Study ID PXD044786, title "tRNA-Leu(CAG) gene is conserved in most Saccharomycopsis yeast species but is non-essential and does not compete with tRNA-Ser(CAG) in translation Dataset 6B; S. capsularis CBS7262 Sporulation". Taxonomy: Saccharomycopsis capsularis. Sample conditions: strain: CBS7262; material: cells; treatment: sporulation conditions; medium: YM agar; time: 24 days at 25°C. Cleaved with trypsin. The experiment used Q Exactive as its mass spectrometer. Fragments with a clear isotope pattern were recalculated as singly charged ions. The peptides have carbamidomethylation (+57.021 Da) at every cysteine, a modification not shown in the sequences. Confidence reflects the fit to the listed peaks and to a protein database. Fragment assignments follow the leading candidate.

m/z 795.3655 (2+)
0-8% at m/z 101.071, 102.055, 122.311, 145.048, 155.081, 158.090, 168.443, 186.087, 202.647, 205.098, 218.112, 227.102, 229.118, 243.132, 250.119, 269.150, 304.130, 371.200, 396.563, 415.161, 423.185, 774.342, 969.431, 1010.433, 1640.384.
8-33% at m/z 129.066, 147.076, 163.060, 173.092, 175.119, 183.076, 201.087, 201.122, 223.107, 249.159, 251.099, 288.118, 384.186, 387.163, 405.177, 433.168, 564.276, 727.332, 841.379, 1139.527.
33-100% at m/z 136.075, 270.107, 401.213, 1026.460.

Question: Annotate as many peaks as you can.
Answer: 101.071 imm(Q), 102.055 a1, 136.075 imm(Y), 158.090 y1-17, 173.092 a2, 175.119 y1, 183.076 b2-18, 186.087 int. GQ, 201.087 b2, 227.102 int. PE, 270.107 b3-18, 288.118 b3, 384.186 y3-17, 401.213 y3, 433.168 b4-18, 564.276 b5, 727.332 y5, 841.379 y6, 969.431 y7, 1026.460 b9, 1139.527 y9

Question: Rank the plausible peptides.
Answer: EASYIGQNYYPER
Probability: 99%

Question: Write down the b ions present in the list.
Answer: b2, b3, b5 and b9.